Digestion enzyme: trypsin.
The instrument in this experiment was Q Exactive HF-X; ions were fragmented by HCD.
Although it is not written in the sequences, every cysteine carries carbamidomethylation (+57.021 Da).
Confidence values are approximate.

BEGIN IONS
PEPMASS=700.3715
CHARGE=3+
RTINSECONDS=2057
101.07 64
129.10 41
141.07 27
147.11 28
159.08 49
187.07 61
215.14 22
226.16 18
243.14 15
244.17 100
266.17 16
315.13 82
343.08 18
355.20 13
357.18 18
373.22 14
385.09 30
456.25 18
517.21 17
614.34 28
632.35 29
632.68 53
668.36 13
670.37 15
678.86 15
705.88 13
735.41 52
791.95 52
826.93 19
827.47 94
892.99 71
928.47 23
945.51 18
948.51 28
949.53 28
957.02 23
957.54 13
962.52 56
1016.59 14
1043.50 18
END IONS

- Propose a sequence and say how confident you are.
  GEQMAILEHKPNHQLEPK
Reliability: 99%
Also possible: none found

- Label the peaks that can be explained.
  244.17 [y2], 827.47 [y14^2], 315.13 [b3], 892.99 [y15^2], 101.07 [Q immonium], 187.07 [b2], 962.52 [y8], 735.41 [y12^2], 791.95 [y13^2], 159.08 [a2], 129.10 [y1-H2O], 147.11 [y1], 948.51 [y16-NH3^2], 614.34 [y10^2], 928.47 [b16^2], 957.02 [y16^2], 215.14 [internal-LE-CO], 226.16 [y2-H2O], 517.21 [b5], 266.17 [internal-HK], 678.86 [y11^2], 243.14 [internal-LE], 373.22 [y3], 355.20 [y3-H2O]

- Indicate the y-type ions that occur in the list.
  y1, y2, y3, y8, y10, y11, y12, y13, y14, y15 and y16.

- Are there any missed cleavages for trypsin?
  No, none.